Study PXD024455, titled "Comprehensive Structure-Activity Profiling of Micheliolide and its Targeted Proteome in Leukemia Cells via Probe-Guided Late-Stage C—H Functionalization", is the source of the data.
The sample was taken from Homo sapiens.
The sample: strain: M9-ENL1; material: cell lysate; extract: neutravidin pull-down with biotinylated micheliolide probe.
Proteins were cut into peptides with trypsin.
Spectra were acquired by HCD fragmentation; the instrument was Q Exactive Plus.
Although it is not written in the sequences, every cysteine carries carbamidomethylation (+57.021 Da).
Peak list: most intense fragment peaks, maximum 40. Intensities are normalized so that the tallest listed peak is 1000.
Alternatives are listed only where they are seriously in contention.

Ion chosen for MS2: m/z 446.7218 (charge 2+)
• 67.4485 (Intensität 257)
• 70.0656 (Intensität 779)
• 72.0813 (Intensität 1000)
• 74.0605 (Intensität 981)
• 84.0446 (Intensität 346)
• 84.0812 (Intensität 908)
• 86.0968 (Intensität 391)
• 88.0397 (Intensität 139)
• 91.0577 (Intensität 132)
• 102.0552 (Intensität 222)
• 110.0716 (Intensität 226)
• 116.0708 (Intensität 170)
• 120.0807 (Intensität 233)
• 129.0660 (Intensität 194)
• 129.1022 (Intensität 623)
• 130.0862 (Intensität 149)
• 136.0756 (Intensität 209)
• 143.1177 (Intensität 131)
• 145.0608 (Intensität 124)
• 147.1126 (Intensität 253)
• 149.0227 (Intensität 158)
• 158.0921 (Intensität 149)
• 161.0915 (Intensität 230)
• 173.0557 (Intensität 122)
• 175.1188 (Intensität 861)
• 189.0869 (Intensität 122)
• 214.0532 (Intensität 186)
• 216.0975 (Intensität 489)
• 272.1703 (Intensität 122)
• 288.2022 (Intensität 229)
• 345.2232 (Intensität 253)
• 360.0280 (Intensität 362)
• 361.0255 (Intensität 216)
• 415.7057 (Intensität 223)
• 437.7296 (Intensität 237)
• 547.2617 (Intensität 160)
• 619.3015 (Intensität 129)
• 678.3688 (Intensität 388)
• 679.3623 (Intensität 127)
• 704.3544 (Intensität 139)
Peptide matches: {"TSTAEDLR": "strong, 90%"}
Modifications: none; Molecular formula: C35H61N11O16; Matched intensity: 31%; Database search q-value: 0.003; Precursor neutral mass: 891.429 Da; Residues the ladder does not order: T1-S2, T3-D6
Peak labels: {"74.0605": "a1", "175.1188": "y1", "86.0968": "imm L/I", "84.0446": "imm E-H2O", "161.0915": "a2", "288.2022": "y2", "102.0552": "imm E", "158.0921": "y1-NH3", "88.0397": "imm D", "704.3544": "y6", "189.0869": "b2"}